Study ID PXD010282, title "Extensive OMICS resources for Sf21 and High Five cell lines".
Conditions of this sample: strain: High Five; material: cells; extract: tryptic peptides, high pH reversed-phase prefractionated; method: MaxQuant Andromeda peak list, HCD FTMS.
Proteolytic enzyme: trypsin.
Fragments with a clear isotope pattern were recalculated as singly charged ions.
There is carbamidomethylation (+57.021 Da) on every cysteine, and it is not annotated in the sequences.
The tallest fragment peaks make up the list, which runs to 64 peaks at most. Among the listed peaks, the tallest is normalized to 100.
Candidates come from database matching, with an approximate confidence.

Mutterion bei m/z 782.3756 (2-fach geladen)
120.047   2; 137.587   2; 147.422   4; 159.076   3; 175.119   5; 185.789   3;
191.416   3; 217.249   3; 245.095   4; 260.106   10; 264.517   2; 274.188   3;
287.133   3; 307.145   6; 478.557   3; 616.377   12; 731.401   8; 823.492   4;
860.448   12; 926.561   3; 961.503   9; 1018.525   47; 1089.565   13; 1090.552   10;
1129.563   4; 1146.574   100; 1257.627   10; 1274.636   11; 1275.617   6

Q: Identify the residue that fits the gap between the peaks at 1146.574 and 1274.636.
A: The distance between the peaks is 128.062, which fits the residue mass of glutamine (Q), 128.059.

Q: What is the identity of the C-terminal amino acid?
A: Arginine, symbol R.

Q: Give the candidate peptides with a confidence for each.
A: SAMQGAGTEDQTLVR
ID confidence: 0.99

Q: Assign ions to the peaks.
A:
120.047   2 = unknown; 137.587   2 = unknown; 147.422   4 = unknown; 159.076   3 = b2; 175.119   5 = y1; 185.789   3 = unknown;
191.416   3 = unknown; 217.249   3 = unknown; 245.095   4 = unknown; 260.106   10 = internal MQ; 264.517   2 = unknown; 274.188   3 = y2;
287.133   3 = internal GAGT; 307.145   6 = unknown; 478.557   3 = unknown; 616.377   12 = y5; 731.401   8 = y6; 823.492   4 = unknown;
860.448   12 = y7; 926.561   3 = unknown; 961.503   9 = y8; 1018.525   47 = y9; 1089.565   13 = y10; 1090.552   10 = unknown;
1129.563   4 = y11-NH3; 1146.574   100 = y11; 1257.627   10 = unknown; 1274.636   11 = y12; 1275.617   6 = unknown

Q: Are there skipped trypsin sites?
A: It has none.

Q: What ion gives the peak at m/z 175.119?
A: The ion at m/z 175.119 is y1, corresponding to the last residue (R), charge 1+.

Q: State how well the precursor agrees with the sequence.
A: +0.5 ppm, based on a calculated m/z of 782.3752.